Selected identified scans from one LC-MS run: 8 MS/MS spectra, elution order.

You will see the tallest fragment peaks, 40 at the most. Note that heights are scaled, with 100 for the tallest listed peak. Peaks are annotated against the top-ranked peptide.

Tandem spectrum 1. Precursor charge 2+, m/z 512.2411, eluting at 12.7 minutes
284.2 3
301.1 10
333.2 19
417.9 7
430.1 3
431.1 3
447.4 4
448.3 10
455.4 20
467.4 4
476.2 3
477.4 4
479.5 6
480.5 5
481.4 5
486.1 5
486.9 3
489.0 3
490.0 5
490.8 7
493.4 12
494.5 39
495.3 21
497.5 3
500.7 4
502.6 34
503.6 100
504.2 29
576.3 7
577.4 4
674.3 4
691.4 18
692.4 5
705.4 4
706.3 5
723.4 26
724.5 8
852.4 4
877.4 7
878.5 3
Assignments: 503.6 -> precursor-18^2+, 723.4 -> y6, 455.4 -> y8^2+, 333.2 -> y3, 691.4 -> b6, 448.3 -> y4 or b4, 301.1 -> b3, 724.5 -> y6 isotope, 877.4 -> b8, 692.4 -> b6 isotope, 706.3 -> y6-17, 674.3 -> b6-17, 705.4 -> y6-18, 852.4 -> y7, 878.5 -> b8 isotope, 284.2 -> b3-17
Ranked matches:
  NGEFKDGEK (high, 99%)
Protein: Glutamine--tRNA ligase (glnS, Q188C8)

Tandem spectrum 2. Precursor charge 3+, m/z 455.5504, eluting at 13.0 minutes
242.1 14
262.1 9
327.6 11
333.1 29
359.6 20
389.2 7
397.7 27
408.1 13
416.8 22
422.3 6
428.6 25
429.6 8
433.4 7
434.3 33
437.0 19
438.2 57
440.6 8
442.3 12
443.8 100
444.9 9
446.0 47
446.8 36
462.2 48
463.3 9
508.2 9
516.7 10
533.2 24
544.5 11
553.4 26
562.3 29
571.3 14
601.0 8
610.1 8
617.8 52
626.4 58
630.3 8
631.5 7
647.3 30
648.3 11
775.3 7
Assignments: 626.4 -> y11^2+, 462.2 -> y4, 647.3 -> y6, 333.1 -> y3, 562.3 -> y10^2+, 397.7 -> y7^2+, 533.2 -> y5, 416.8 -> b7^2+, 359.6 -> b6^2+, 242.1 -> b2, 571.3 -> b5, 442.3 -> b4, 648.3 -> y6 isotope, 516.7 -> b9^2+, 463.3 -> y4 isotope, 262.1 -> y2, 630.3 -> y6-17
Ranked matches:
  IKEAEM[Oxidation]NAEADK (high, 99%)
Protein: Chaperone protein DnaK (dnaK, Q182E8)

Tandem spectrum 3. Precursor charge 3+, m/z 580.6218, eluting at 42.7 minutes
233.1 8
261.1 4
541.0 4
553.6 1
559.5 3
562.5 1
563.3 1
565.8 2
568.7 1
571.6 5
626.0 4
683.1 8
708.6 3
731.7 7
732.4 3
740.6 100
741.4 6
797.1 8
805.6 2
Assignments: 740.6 -> y13^2+, 233.1 -> a2, 797.1 -> y14^2+, 683.1 -> y12^2+, 261.1 -> b2, 541.0 -> y9^2+, 626.0 -> y11^2+
Ranked matches:
  FIDNGIGM[Oxidation]TEEEIKK (fairly high, 90%)
Protein: Heat shock protein 90 (Heat shock protein HtpG)(High temperature protein G) (htpG, Q18D10)

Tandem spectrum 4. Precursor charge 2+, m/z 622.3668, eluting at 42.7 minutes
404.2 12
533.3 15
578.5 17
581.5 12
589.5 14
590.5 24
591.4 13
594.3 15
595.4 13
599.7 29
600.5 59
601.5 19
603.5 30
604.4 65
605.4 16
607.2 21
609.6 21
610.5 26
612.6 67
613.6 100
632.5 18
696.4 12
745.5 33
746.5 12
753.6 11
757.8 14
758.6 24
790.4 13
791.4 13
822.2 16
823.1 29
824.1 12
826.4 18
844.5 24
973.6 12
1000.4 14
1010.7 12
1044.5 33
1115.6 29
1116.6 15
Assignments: 613.6 -> precursor-18^2+, 745.5 -> y7, 1044.5 -> y10, 1115.6 -> y11, 844.5 -> y8, 632.5 -> y6, 594.3 -> b6-18, 1116.6 -> y11 isotope, 533.3 -> y5, 973.6 -> y9, 746.5 -> y7 isotope, 1010.7 -> b10, 404.2 -> y4
Ranked matches:
  KAAEVIVEGLSK (high, 99%)
Protein: Glutamine--fructose-6-phosphate aminotransferase [isomerizing] (glmS, Q18CK9)

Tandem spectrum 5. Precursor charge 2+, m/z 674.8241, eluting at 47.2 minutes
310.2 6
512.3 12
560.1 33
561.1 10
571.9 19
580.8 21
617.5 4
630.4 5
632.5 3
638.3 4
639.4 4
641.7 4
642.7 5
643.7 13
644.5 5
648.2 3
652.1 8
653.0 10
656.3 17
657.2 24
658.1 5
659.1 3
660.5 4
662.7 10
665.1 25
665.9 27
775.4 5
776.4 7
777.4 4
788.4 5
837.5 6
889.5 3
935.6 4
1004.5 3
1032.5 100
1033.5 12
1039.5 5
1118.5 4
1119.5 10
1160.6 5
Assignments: 1032.5 -> y8, 665.9 -> precursor-18^2+, 580.8 -> y9^2+, 571.9 -> y9-18^2+, 656.3 -> b6-18, 512.3 -> y4, 1033.5 -> y8 isotope, 837.5 -> b7, 310.2 -> y2, 788.4 -> y6, 1160.6 -> y9, 1039.5 -> b9, 935.6 -> y7
Ranked matches:
  TSQPFLYSDYK (high, 99%)
Protein: Oligopeptidase F (CD630_32690, Q180B4)

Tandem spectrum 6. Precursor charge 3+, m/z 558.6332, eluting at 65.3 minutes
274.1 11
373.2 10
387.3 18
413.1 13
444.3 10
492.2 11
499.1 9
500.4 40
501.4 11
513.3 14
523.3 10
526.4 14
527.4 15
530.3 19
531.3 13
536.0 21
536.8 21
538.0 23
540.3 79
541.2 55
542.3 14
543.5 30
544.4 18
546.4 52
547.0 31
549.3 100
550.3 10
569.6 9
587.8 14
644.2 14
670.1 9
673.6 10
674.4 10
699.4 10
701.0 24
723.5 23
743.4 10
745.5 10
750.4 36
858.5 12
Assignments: 546.4 -> b5, 500.4 -> y4, 750.4 -> b14^2+, 701.0 -> b13^2+, 387.3 -> y3, 587.8 -> b11^2+, 858.5 -> y7, 274.1 -> y2, 501.4 -> y4 isotope, 674.4 -> b6, 523.3 -> b10^2+, 745.5 -> b7, 743.4 -> y6, 373.2 -> b7^2+, 670.1 -> y12^2+
Ranked matches:
  FSTPLQAADNELLVR (high, 99%)
Protein: glutamine synthetase (glnA, Q18BL0)

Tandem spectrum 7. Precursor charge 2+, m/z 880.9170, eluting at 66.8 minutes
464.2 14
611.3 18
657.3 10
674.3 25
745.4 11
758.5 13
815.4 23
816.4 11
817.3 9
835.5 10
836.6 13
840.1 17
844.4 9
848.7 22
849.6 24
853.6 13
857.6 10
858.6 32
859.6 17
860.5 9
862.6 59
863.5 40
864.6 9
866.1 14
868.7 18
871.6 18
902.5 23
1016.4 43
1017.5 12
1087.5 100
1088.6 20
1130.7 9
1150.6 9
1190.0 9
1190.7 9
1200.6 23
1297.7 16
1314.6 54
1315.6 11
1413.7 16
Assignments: 1087.5 -> y10, 1314.6 -> y12, 1016.4 -> y9, 674.3 -> b6, 815.4 -> y7, 902.5 -> y8, 1200.6 -> y11, 1088.6 -> y10 isotope, 611.3 -> y5, 1297.7 -> b12, 1413.7 -> y13, 464.2 -> y4, 1017.5 -> y9 isotope, 816.4 -> y7 isotope, 1315.6 -> y12 isotope, 745.4 -> b7, 657.3 -> b6-17, 1150.6 -> b11
Ranked matches:
  M[Oxidation]SLVNIANSGFFSSDR (high, 99%)
Protein: Alpha-1,4 glucan phosphorylase (glgP, Q18A78)

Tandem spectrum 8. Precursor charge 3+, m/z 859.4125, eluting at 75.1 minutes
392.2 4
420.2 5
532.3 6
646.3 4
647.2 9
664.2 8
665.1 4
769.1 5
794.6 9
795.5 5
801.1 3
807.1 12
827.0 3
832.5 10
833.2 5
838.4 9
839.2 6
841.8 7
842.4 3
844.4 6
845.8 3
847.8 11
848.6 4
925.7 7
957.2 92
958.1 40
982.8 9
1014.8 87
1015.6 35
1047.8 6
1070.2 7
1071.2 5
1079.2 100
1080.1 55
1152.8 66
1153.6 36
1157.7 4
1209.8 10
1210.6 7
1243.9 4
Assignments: 1079.2 -> y18^2+, 957.2 -> y16^2+, 1014.8 -> y17^2+, 1152.8 -> y19^2+, 807.1 -> y20^3+, 1209.8 -> y20^2+, 647.2 -> b6-17, 794.6 -> y13^2+, 532.3 -> b5-17, 420.2 -> b4, 392.2 -> a4, 646.3 -> b6-18
Ranked matches:
  TGNFEDPEVFLEEGQKFTITM[Oxidation]K (fairly high, 90%)
Protein: Pyruvate kinase (pyk, Q180P2)

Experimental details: Taxonomy: Clostridioides difficile 630. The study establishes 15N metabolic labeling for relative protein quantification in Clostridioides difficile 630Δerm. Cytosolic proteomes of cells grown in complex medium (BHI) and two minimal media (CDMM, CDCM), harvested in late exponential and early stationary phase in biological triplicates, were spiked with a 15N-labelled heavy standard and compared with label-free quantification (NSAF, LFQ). Cytosolic protein from sonicated cells, 14N sample mixed 1:1 with 15N heavy standard, SDS-PAGE with 10 gel slices, in-gel trypsin digestion, iRT peptides; nanoLC C18 80 min gradient, LTQ Orbitrap Velos Pro, top-20 DDA. Recorded for this sample: strain: 630Δerm; material: cells; extract: cytosolic protein fraction; medium: brain heart infusion (BHI) complex medium; time: early stationary phase; internal standard: 15N-labelled cells grown on 15N-CDCM. Peptides were produced with trypsin as the protease. Acquisition details: instrument LTQ Orbitrap Velos, fragmentation CID. MS2 resolution: low (0.5 m/z tolerance).